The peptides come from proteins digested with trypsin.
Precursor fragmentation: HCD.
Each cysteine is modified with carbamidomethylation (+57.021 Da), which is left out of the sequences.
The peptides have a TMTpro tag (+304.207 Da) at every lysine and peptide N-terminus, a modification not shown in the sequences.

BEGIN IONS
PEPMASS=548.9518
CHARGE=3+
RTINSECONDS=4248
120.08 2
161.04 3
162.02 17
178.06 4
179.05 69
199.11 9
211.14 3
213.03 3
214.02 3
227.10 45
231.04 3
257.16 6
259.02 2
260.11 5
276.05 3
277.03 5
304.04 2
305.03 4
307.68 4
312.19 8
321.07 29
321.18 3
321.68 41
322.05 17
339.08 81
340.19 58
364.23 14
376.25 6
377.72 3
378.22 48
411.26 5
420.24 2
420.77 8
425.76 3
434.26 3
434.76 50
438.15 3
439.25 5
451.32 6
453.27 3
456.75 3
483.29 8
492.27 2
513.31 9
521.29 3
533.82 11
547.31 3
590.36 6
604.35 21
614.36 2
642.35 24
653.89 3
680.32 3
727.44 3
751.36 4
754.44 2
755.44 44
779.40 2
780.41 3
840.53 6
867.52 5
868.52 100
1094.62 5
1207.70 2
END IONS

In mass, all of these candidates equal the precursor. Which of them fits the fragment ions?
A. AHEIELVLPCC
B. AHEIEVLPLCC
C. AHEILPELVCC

Select C (AHEILPELVCC). Tally of matched b and y ions: 10 for A, 10 for B and 17 for C.

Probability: 0.99
Peaks accounted for: y1-H2O+ (161.04); y1+ (179.05); PE-CO internal (199.11); LP internal (211.14); PE internal (227.10); b2++ (257.16); VC internal (260.11); y2-H2O+ (321.07); b3++ (321.68); y2+ (339.08); LPE internal (340.19); b1+ (376.25); b4++ (378.22); b5-H2O++ (425.76); b5++ (434.76); y3+ (438.15); PELV internal (439.25); EILP internal (453.27); b6++ (483.29); b2+ (513.31); b8++ (604.35); a3+ (614.36); b3+ (642.35); b9++ (653.89); a4+ (727.44); b4+ (755.44); a5+ (840.53); b5+ (868.52); b7+ (1094.62); b8+ (1207.70)